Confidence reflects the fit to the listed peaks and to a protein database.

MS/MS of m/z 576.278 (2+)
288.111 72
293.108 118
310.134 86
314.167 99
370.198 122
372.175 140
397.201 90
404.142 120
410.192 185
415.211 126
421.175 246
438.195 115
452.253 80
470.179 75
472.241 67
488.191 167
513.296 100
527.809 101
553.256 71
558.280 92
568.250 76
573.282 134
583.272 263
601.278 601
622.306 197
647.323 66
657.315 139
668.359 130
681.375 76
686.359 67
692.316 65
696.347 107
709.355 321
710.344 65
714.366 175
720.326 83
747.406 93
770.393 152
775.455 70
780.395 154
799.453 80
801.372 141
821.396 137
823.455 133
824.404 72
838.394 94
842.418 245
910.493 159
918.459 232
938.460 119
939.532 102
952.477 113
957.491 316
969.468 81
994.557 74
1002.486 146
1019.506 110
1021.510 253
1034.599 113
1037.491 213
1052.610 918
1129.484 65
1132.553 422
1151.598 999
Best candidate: AEITGEIQQY
Chance of being right: 0.99
Mods: none | Molecular formula: C50H78N12O19 | Order not shown by the fragments: A1-I3, Q9-Y10
Peak identities:
y2-NH3: 293.108
y2: 310.134
b3: 314.167
b4-H2O: 397.201
b4: 415.211
y3-NH3: 421.175
y3: 438.195
b5: 472.241
a6: 573.282
b6-H2O: 583.272
b6: 601.278
a7: 686.359
b7-H2O: 696.347
b7: 714.366
y6-NH3: 720.326
b8-H2O: 824.404
y7: 838.394
b8: 842.418
b9-H2O: 952.477

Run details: Species sampled: Homo sapiens. Experimental condition: material: pleural effusion cells; clinical group: epithelioid malignant pleural mesothelioma; extract: HLA class I peptides (W6/32 immunoprecipitation). Protease treatment was omitted before the peptides were measured. These spectra were measured on Bruker Daltonics timsTOF series.